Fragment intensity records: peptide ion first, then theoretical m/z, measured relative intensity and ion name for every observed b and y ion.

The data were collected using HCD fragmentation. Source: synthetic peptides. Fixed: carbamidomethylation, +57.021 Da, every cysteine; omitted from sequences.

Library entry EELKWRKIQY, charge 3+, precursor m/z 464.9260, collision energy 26
m/z 182.081; relInt 83; assignment y1
m/z 259.092; relInt 17; assignment b2
m/z 447.253; relInt 50; assignment y6(2+)
m/z 511.301; relInt 50; assignment y7(2+)
m/z 542.319; relInt 17; assignment b8(2+)
m/z 567.843; relInt 100; assignment y8(2+)
m/z 606.348; relInt 83; assignment b9(2+)
m/z 632.364; relInt 25; assignment y9(2+)

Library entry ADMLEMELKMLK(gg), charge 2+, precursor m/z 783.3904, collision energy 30
m/z 187.071; relInt 11; assignment b2
m/z 261.156; relInt 100; assignment y1
m/z 318.112; relInt 93; assignment b3
m/z 374.240; relInt 39; assignment y2
m/z 431.196; relInt 26; assignment b4
m/z 505.280; relInt 26; assignment y3
m/z 560.238; relInt 28; assignment b5
m/z 568.296; relInt 8; assignment y8(2+)
m/z 633.375; relInt 40; assignment y4
m/z 746.459; relInt 34; assignment y5
m/z 820.322; relInt 11; assignment b7
m/z 875.502; relInt 50; assignment y6
m/z 933.406; relInt 9; assignment b8
m/z 1006.542; relInt 80; assignment y7
m/z 1135.585; relInt 78; assignment y8
m/z 1192.541; relInt 25; assignment b10
m/z 1248.669; relInt 28; assignment y9
m/z 1305.625; relInt 21; assignment b11

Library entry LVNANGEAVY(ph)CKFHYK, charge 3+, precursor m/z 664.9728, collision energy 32
m/z 147.113; relInt 9; assignment y1
m/z 213.160; relInt 60; assignment b2
m/z 310.176; relInt 34; assignment y2
m/z 327.203; relInt 19; assignment b3
m/z 398.240; relInt 5; assignment b4
m/z 447.235; relInt 22; assignment y3
m/z 563.233; relInt 14; assignment y7(2+)
m/z 594.303; relInt 19; assignment y4
m/z 612.767; relInt 19; assignment y8(2+)
m/z 648.286; relInt 34; assignment y9(2+)
m/z 722.398; relInt 13; assignment y5
m/z 741.318; relInt 52; assignment y11(2+)
m/z 798.339; relInt 56; assignment y12(2+)
m/z 833.858; relInt 44; assignment y13(2+)
m/z 890.879; relInt 100; assignment y14(2+)
m/z 940.414; relInt 21; assignment y15(2+)
m/z 1125.459; relInt 62; assignment y7
m/z 1224.527; relInt 35; assignment y8
m/z 1295.564; relInt 42; assignment y9
m/z 1424.607; relInt 5; assignment y10
m/z 1481.628; relInt 14; assignment y11

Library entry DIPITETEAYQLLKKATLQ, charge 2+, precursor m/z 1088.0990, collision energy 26
m/z 147.076; relInt 7; assignment y1
m/z 229.118; relInt 2; assignment b2
m/z 260.160; relInt 4; assignment y2
m/z 326.171; relInt 9; assignment b3
m/z 439.255; relInt 4; assignment b4
m/z 540.303; relInt 4; assignment b5
m/z 560.340; relInt 9; assignment y5
m/z 688.435; relInt 9; assignment y6
m/z 801.519; relInt 4; assignment y7
m/z 868.975; relInt 11; assignment y15(2+)
m/z 899.436; relInt 2; assignment b8
m/z 907.999; relInt 7; assignment b16(2+)
m/z 914.603; relInt 4; assignment y8
m/z 958.522; relInt 7; assignment b17(2+)
m/z 970.473; relInt 7; assignment b9
m/z 974.044; relInt 100; assignment y17(2+)
m/z 1015.064; relInt 13; assignment b18(2+)
m/z 1030.586; relInt 9; assignment y18(2+)
m/z 1042.662; relInt 4; assignment y9
m/z 1133.536; relInt 4; assignment b10
m/z 1205.725; relInt 7; assignment y10
m/z 1276.762; relInt 4; assignment y11

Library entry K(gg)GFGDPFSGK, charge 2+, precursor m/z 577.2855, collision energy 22
m/z 147.113; relInt 4; assignment y1
m/z 204.134; relInt 9; assignment y2
m/z 291.166; relInt 13; assignment y3
m/z 300.167; relInt 17; assignment b2
m/z 438.235; relInt 2; assignment y4
m/z 447.235; relInt 23; assignment b3
m/z 504.257; relInt 4; assignment b4
m/z 535.287; relInt 100; assignment y5
m/z 619.283; relInt 85; assignment b5
m/z 650.314; relInt 6; assignment y6
m/z 707.336; relInt 26; assignment y7
m/z 716.336; relInt 2; assignment b6
m/z 854.404; relInt 26; assignment y8
m/z 863.405; relInt 9; assignment b7
m/z 911.426; relInt 14; assignment y9
m/z 950.437; relInt 8; assignment b8
m/z 1007.458; relInt 3; assignment b9

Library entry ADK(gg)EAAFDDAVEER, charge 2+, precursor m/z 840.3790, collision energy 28
m/z 175.119; relInt 13; assignment y1
m/z 187.071; relInt 2; assignment b2
m/z 304.162; relInt 18; assignment y2
m/z 429.209; relInt 37; assignment b3
m/z 433.204; relInt 19; assignment y3
m/z 532.273; relInt 8; assignment y4
m/z 558.252; relInt 26; assignment b4
m/z 603.310; relInt 25; assignment y5
m/z 629.289; relInt 23; assignment b5
m/z 700.326; relInt 26; assignment b6
m/z 718.337; relInt 27; assignment y6
m/z 747.347; relInt 21; assignment y12(2+)
m/z 804.860; relInt 6; assignment y13(2+)
m/z 833.364; relInt 39; assignment y7
m/z 847.394; relInt 13; assignment b7
m/z 962.421; relInt 4; assignment b8
m/z 980.432; relInt 84; assignment y8
m/z 1051.469; relInt 79; assignment y9
m/z 1122.506; relInt 100; assignment y10
m/z 1148.485; relInt 3; assignment b10
m/z 1247.554; relInt 3; assignment b11
m/z 1251.549; relInt 50; assignment y11

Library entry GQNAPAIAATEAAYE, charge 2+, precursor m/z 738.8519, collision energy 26
m/z 148.060; relInt 42; assignment y1
m/z 186.087; relInt 28; assignment b2
m/z 300.130; relInt 25; assignment b3
m/z 311.124; relInt 100; assignment y2
m/z 371.167; relInt 54; assignment b4
m/z 382.161; relInt 8; assignment y3
m/z 453.198; relInt 11; assignment y4
m/z 539.257; relInt 12; assignment b6
m/z 582.241; relInt 5; assignment y5
m/z 652.341; relInt 63; assignment b7
m/z 683.288; relInt 13; assignment y6
m/z 723.378; relInt 26; assignment b8
m/z 754.325; relInt 14; assignment y7
m/z 794.416; relInt 17; assignment b9
m/z 825.362; relInt 20; assignment y8
m/z 895.463; relInt 4; assignment b10
m/z 938.447; relInt 3; assignment y9
m/z 1024.506; relInt 6; assignment b11
m/z 1095.543; relInt 14; assignment b12
m/z 1106.536; relInt 21; assignment y11
m/z 1166.580; relInt 39; assignment b13
m/z 1329.643; relInt 7; assignment b14

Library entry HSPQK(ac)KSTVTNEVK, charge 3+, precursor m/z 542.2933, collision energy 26
m/z 147.113; relInt 18; assignment y1
m/z 225.098; relInt 49; assignment b2
m/z 246.181; relInt 30; assignment y2
m/z 310.661; relInt 5; assignment b5(2+)
m/z 374.709; relInt 4; assignment b6(2+)
m/z 418.225; relInt 11; assignment b7(2+)
m/z 439.235; relInt 1; assignment y8(2+)
m/z 450.210; relInt 8; assignment b4
m/z 468.749; relInt 5; assignment b8(2+)
m/z 489.267; relInt 3; assignment y4
m/z 503.282; relInt 4; assignment y9(2+)
m/z 518.283; relInt 6; assignment b9(2+)
m/z 568.807; relInt 3; assignment b10(2+)
m/z 588.335; relInt 5; assignment y10(2+)
m/z 590.314; relInt 18; assignment y5
m/z 620.315; relInt 31; assignment b5
m/z 625.828; relInt 5; assignment b11(2+)
m/z 652.364; relInt 1; assignment y11(2+)
m/z 689.383; relInt 14; assignment y6
m/z 690.349; relInt 34; assignment b12(2+)
m/z 700.891; relInt 100; assignment y12(2+)
m/z 739.884; relInt 13; assignment b13(2+)
m/z 744.407; relInt 48; assignment y13(2+)
m/z 748.410; relInt 8; assignment b6
m/z 790.430; relInt 19; assignment y7
m/z 877.463; relInt 41; assignment y8
m/z 1005.557; relInt 6; assignment y9
m/z 1175.663; relInt 1; assignment y10

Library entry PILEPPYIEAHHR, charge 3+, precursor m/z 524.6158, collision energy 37
m/z 175.119; relInt 29; assignment y1
m/z 211.144; relInt 35; assignment b2
m/z 225.122; relInt 6; assignment y3(2+)
m/z 260.641; relInt 4; assignment y4(2+)
m/z 312.178; relInt 16; assignment y2
m/z 324.228; relInt 11; assignment b3
m/z 325.162; relInt 2; assignment y5(2+)
m/z 381.704; relInt 5; assignment y6(2+)
m/z 449.237; relInt 16; assignment y3
m/z 453.271; relInt 16; assignment b4
m/z 463.236; relInt 10; assignment y7(2+)
m/z 511.762; relInt 53; assignment y8(2+)
m/z 520.274; relInt 36; assignment y4
m/z 550.324; relInt 23; assignment b5
m/z 560.288; relInt 100; assignment y9(2+)
m/z 649.316; relInt 55; assignment y5
m/z 762.401; relInt 41; assignment y6
m/z 810.440; relInt 11; assignment b7
m/z 925.464; relInt 31; assignment y7
m/z 1022.517; relInt 53; assignment y8
m/z 1119.569; relInt 18; assignment y9